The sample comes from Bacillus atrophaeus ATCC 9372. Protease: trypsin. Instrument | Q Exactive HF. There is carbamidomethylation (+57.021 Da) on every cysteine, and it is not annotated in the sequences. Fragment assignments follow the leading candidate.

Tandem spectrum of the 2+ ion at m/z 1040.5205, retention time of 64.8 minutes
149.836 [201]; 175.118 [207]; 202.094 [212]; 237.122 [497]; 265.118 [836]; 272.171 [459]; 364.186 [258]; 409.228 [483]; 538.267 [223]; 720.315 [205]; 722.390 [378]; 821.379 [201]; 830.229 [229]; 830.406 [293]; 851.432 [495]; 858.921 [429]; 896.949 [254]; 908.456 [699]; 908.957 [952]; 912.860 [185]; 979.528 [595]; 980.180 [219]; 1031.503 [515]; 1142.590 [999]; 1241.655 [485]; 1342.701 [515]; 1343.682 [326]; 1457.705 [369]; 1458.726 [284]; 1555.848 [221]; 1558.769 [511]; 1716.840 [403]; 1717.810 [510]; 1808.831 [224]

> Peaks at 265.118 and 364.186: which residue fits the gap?
Observed difference: 99.068. Matching residue: valine (V). Residue mass: 99.068.

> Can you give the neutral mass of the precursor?
Neutral mass = 2 × (m/z − 1.00728) = 2079.026 Da.

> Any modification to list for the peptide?
No reportable modification.

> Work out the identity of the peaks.
y1 = 175.118 | y2 = 272.171 | y3 = 409.228 | y4 = 538.267 | y6 = 722.390 | y7 = 851.432 | y8 = 979.528 | y9 = 1142.590 | y10 = 1241.655 | y11 = 1342.701 | y12 = 1457.705 | y13 = 1558.769 | y14++ = 830.406 | y15 = 1716.840 | y15++ = 858.921 | y16++ = 908.456 | b2 = 265.118 | b3 = 364.186 | b16 = 1808.831 | b7-H2O = 720.315 | a2 = 237.122 | p-H2O++ = 1031.503 | y16++ 13C = 908.957

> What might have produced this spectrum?
  TYVGTTDTVYKEALEHPR | 0.99